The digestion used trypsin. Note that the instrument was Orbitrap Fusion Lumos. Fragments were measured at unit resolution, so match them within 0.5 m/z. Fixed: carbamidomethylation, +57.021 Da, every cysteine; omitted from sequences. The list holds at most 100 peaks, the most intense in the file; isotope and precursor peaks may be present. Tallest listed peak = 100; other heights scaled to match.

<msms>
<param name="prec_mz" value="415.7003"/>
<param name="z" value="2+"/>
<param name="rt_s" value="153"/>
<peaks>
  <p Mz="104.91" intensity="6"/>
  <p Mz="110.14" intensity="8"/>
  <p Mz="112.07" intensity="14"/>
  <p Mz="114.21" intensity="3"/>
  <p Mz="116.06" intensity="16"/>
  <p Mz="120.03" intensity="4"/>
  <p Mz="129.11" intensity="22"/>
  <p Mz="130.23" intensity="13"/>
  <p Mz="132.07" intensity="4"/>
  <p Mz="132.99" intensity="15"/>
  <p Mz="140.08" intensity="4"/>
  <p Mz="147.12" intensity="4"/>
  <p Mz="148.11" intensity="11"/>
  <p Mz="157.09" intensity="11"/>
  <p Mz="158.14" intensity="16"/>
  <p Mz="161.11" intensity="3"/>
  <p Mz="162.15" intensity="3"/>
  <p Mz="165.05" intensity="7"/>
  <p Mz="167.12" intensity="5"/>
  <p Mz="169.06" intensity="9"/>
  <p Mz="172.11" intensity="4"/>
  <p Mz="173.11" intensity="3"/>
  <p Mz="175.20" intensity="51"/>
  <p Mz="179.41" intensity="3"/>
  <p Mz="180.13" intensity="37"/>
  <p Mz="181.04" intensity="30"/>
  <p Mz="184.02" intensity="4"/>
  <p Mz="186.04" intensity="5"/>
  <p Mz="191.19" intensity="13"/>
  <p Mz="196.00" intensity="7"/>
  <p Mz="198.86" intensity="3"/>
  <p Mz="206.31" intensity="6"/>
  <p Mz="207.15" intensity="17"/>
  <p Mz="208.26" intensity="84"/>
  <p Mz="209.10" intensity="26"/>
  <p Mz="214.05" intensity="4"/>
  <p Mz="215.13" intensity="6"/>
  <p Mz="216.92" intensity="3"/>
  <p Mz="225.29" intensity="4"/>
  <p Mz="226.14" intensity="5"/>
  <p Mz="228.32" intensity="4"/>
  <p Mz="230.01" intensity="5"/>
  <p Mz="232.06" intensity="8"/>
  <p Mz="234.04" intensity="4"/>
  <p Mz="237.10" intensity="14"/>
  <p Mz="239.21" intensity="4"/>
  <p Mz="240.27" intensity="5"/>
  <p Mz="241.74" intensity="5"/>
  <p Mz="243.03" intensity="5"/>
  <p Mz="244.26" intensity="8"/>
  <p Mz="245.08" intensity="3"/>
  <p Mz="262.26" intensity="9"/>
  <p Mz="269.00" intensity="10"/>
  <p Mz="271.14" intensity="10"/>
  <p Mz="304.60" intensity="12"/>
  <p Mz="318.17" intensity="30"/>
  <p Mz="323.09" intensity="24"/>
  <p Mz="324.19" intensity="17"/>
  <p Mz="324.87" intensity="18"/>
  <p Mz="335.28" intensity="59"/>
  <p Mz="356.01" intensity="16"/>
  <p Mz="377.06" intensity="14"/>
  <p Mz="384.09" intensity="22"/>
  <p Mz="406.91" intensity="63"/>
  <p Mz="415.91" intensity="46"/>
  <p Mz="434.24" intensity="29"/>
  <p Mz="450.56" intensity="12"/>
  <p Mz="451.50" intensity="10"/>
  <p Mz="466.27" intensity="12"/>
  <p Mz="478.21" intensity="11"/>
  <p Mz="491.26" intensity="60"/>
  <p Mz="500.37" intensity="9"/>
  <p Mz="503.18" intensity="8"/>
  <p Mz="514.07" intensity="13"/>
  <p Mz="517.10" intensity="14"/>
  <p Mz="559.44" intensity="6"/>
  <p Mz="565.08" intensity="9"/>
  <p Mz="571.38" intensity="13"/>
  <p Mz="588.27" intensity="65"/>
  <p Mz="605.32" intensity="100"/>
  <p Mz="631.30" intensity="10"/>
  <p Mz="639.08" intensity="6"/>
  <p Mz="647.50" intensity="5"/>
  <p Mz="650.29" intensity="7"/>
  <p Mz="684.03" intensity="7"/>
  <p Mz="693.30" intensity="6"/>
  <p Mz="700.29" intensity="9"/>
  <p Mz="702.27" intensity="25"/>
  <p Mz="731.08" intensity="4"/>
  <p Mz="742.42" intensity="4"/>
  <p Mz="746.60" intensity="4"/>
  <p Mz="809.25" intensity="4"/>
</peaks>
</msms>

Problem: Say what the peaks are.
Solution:
157.09: y1-18
158.14: y1-17
175.20: y1
226.14: b2
318.17: y2-17
323.09: b3-17
335.28: y2
406.91: parent-18^2
434.24: y3
478.21: b5-18
491.26: y4
588.27: y5-17
605.32: y5
702.27: y6

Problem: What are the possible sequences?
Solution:
1. QPNGVCR: 0.99

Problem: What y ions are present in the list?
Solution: y1, y2, y3, y4, y5 and y6.